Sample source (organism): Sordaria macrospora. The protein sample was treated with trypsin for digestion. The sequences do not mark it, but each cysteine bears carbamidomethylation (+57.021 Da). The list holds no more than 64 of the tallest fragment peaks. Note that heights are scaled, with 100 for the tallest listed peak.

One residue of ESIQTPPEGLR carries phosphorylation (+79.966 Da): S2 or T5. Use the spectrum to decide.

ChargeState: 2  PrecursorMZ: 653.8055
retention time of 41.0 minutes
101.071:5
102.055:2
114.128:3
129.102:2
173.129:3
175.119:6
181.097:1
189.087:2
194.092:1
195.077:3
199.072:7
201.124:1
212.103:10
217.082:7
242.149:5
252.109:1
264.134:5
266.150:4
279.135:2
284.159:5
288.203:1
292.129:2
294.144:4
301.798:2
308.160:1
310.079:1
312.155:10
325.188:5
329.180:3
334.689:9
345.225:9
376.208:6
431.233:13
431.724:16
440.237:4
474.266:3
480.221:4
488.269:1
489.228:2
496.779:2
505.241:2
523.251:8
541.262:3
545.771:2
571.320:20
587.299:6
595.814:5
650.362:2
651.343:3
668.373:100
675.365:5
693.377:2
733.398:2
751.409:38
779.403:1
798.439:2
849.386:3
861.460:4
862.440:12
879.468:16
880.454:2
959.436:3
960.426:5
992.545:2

Modification site T5, peptide ESIQT[Phospho]PPEGLR. b2 at 217.082, y8(2+) at 489.228 and y7 at 849.386 can be matched with the modification on T5, but not with it on S2.

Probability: 99%
Assigned peaks: {"101.07": "imm(Q)", "102.06": "a1", "173.13": "int. SI-CO", "175.12": "y1", "189.09": "a2", "199.07": "b2-H2O", "201.12": "int. SI", "217.08": "b2", "242.15": "int. IQ", "288.20": "y2", "310.08": "int. QT[Phospho]", "312.16": "b3-H2O", "329.18": "int. SIQ", "334.69": "y6(2+)", "345.23": "y3", "376.21": "y7-H3PO4(2+)", "440.24": "y8-H3PO4(2+)", "474.27": "y4", "480.22": "y8-H2O(2+)", "489.23": "y8(2+)", "496.78": "y9-H3PO4(2+)", "541.26": "b5-H3PO4", "545.77": "y9(2+)", "571.32": "y5", "650.36": "y6-H2O", "651.34": "y6-NH3", "668.37": "y6", "751.41": "y7-H3PO4", "849.39": "y7", "879.47": "y8-H3PO4", "959.44": "y8-H2O", "960.43": "y8-NH3", "992.55": "y9-H3PO4"}